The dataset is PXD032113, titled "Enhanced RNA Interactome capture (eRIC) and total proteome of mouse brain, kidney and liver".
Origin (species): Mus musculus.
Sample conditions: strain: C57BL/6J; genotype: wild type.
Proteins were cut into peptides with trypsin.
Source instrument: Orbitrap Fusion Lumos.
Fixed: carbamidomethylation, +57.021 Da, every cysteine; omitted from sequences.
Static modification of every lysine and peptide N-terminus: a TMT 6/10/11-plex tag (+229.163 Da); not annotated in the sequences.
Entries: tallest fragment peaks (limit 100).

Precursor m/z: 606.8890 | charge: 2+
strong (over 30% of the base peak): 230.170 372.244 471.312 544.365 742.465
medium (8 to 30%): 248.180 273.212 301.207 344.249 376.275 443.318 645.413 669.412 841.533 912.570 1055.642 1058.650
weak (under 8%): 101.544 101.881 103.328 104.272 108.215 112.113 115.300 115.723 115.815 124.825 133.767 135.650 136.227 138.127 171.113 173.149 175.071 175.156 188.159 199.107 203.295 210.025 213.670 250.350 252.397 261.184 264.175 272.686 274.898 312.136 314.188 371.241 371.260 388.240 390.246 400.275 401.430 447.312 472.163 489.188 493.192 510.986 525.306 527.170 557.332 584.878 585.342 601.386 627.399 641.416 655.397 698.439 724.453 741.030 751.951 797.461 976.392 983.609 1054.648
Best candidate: AAVPTPAK
Chance of being right: 0.99
Modifications: only the fixed ones
Chemical formula: C50[13C]8H99N11[15N]2O14
Precursor mass error: -0.7 ppm
Matched intensity: 76%
Backbone bonds with an ion: 7 of 7
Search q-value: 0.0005
Source protein: Nucleolin (Ncl, P09405)
Protein positions: 72-79
Organism: Mus musculus
Assignments: 742.465 [y5+], 372.244 [b2+], 544.365 [y3+], 471.312 [b3+], 230.170 [cleaved tag], 301.207 [b1+], 376.275 [y1+], 443.318 [a3+], 344.249 [a2+], 273.212 [a1+], 645.413 [y4+], 841.533 [y6+], 669.412 [b5+], 912.570 [y7+], 447.312 [y2+], 199.107 [int(PT)], 724.453 [y5-H2O+], 641.416 [a5+], 171.113 [int(AV)], 627.399 [y4-H2O+]